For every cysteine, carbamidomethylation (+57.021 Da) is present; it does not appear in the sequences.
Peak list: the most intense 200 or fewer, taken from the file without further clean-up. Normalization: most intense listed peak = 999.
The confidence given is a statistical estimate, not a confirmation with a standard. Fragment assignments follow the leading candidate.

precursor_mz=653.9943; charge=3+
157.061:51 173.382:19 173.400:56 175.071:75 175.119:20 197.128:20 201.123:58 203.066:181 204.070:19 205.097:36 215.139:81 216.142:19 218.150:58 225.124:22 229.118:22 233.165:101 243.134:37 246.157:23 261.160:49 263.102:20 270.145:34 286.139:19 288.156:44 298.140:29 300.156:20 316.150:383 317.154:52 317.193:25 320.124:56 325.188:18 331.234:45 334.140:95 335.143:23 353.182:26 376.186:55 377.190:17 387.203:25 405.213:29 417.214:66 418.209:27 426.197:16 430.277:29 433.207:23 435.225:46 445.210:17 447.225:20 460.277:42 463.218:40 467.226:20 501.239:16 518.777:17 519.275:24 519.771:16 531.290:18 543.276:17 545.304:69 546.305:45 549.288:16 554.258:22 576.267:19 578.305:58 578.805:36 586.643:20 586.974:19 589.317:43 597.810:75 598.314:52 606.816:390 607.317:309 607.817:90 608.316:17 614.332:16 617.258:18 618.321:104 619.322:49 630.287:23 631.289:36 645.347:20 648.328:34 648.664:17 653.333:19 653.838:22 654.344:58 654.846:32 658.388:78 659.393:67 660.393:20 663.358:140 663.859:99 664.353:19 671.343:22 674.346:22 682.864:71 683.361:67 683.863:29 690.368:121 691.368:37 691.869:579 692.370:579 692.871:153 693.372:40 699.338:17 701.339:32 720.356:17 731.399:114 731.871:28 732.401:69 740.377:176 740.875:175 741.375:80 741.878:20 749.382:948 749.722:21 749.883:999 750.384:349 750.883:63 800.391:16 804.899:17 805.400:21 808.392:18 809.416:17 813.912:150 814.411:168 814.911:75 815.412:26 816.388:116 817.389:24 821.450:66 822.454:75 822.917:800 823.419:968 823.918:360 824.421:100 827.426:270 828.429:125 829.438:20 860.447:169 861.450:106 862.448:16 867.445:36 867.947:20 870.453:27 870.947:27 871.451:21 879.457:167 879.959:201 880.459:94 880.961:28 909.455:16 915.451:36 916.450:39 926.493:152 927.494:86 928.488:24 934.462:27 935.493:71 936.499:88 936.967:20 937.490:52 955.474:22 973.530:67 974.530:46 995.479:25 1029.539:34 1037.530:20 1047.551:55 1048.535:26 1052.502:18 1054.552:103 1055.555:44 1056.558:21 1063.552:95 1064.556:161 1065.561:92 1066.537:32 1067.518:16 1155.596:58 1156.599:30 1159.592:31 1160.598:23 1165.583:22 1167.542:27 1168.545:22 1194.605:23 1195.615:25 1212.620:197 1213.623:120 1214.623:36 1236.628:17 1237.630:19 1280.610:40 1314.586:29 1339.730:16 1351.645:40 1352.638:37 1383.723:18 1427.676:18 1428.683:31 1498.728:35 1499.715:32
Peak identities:
a2: 175.071
y2-NH3: 201.123
b2: 203.066
b2 isotope: 204.070
internal-EL-CO: 215.139
internal-EL-CO isotope: 216.142
y2: 218.150
internal-EL-H2O: 225.124
internal-DL: 229.118
internal-LF-CO: 233.165
internal-EL: 243.134
internal-LF: 261.160
internal-FD: 263.102
internal-DGL: 286.139
a3: 288.156
b3-H2O: 298.140
b3: 316.150
b3 isotope: 317.154
internal-FDG: 320.124
y3: 331.234
internal-DLF: 376.186
internal-DLF isotope: 377.190
y7-H2O 2+: 405.213
internal-LFDG: 433.207
a4: 435.225
b4-H2O: 445.210
y4: 460.277
b4: 463.218
internal-VHTE: 467.226
y9-H2O 2+: 518.777
y10 2+: 578.305
y10 2+ isotope: 578.805
y16 3+: 586.643
y16 3+ isotope: 586.974
y5: 589.317
y11-H2O 2+: 597.810
y11-H2O 2+ isotope: 598.314
y11 2+: 606.816
y11 2+ isotope: 607.317
y11 2+ 2nd isotope: 607.817
y11 2+ 3rd isotope: 608.316
b6-H2O: 617.258
y12 2+: 663.358
y12 2+ isotope: 663.859
y13-H2O 2+: 682.864
y13-H2O 2+ isotope: 683.361
y13-H2O 2+ 2nd isotope: 683.863
y6: 690.368
y6 isotope: 691.368
y13 2+: 691.869
y13 2+ isotope: 692.370
y13 2+ 2nd isotope: 692.871
y13 2+ 3rd isotope: 693.372
y14-H2O 2+: 740.377
y14-H2O 2+ isotope: 740.875
y14-H2O 2+ 2nd isotope: 741.375
y14-H2O 2+ 3rd isotope: 741.878
y14 2+: 749.382
y14 2+ isotope: 749.883
y14 2+ 2nd isotope: 750.384
y14 2+ 3rd isotope: 750.883
y7-H2O: 809.416
y15-H2O 2+: 813.912
y15-H2O 2+ isotope: 814.411
y15-H2O 2+ 2nd isotope: 814.911
y15-H2O 2+ 3rd isotope: 815.412
y15 2+: 822.917
y15 2+ isotope: 823.419
y15 2+ 2nd isotope: 823.918
y15 2+ 3rd isotope: 824.421
y7: 827.426
y7 isotope: 828.429
y7 2nd isotope: 829.438
y16-H2O 2+: 870.453
y16-H2O 2+ isotope: 870.947
y16-H2O 2+ 2nd isotope: 871.451
y16 2+: 879.457
y16 2+ isotope: 879.959
y16 2+ 2nd isotope: 880.459
y16 2+ 3rd isotope: 880.961
y8: 926.493
y8 isotope: 927.494
y17 2+: 936.967
y9-NH3: 1037.530
y9: 1054.552
y9 isotope: 1055.555
y9 2nd isotope: 1056.558
y10: 1155.596
y10 isotope: 1156.599
y11-H2O: 1194.605
y11-H2O isotope: 1195.615
y11: 1212.620
y11 isotope: 1213.623
y11 2nd isotope: 1214.623
Plausible peptides:
1) SDLFDGLGTQVHTEELAK (prob. 99%)
Mods: none
Elemental formula: C85H134N22O31
Share of listed intensity explained: 75%
Cleavages seen: 16 of 17
Protein match: 2-isopropylmalate synthase (leuA1, A0A0D8FWY0)
Location: 250-267
Precursor neutral mass: 1958.961 Da
Another precursor seems to contribute: FGEIELSDQLR (2+, m/z 653.83): y1 175.119, b2 205.097, b3 334.140, b4 447.225, y4 531.290, b5 576.267, y5 618.321, y7 860.447, y8 973.530, y10 1159.592

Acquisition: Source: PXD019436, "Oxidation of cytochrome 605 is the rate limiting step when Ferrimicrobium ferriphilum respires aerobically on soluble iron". The analysed material came from Ferrimicrobium acidiphilum DSM 19497. Sample conditions: run type: fraction series; strain: DSM 19497; material: cells; fraction: basic reverse phase fraction 08. The peptides come from proteins digested with trypsin. Measured on Orbitrap Fusion (HCD).